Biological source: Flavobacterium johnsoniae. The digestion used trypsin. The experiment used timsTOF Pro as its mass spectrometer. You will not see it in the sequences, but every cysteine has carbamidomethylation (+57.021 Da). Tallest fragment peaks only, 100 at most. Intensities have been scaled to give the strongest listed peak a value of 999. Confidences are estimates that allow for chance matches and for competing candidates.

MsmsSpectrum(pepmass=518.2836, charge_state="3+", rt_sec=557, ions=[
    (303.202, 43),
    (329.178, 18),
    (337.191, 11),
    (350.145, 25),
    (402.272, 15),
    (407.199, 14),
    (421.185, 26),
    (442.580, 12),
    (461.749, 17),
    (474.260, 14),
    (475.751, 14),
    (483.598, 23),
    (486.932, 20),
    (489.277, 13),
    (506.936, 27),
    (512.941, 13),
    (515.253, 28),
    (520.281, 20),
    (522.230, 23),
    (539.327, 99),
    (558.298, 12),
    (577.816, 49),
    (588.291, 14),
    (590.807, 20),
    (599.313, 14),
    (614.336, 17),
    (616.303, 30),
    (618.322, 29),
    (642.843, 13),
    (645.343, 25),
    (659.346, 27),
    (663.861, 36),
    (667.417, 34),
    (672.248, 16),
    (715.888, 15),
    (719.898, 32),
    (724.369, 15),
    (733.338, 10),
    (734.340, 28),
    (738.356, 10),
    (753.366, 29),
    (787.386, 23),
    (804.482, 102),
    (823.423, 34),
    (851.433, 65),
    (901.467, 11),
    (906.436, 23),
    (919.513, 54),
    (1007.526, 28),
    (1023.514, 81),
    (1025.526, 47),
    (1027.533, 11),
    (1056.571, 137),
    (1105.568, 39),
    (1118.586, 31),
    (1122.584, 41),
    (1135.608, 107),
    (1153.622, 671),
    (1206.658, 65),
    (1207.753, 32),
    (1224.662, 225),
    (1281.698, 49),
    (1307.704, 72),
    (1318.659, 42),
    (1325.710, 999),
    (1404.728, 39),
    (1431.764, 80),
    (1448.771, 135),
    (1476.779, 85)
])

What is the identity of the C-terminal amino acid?
Residue: lysine (K).

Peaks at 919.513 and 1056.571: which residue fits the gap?
The gap comes to 137.058. The residue that fits is histidine (H), residue mass 137.059.

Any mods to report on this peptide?
The answer is no.

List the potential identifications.
NITAPHDHKHVVGK - 0.99

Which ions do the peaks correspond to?
y12 = 1325.710; y10 = 1153.622; y11 = 1224.662; y9 = 1056.571; y10-H2O = 1135.608; y7 = 804.482; y5 = 539.327; y12-H2O = 1307.704; y11-H2O = 1206.658; y8 = 919.513; y3 = 303.202; y6 = 667.417; y13 2+ = 719.898; APHD internal = 421.185; PHD internal = 350.145; y9-NH3 2+ = 520.281; b3 = 329.178; y4 = 402.272

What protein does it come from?
L-glutamate gamma-semialdehyde dehydrogenase (SAMN05444388_101152, A0A1M5FX64), residues 59 to 72.

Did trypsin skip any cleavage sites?
Count: 1. Location: after K9.

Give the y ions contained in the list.
y3, y4, y5, y6, y7, y8, y9, y10, y11, y12 and y13.

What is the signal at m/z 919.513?
m/z 919.513 corresponds to y8, i.e. the last 8 residues (DHKHVVGK), charge 1+.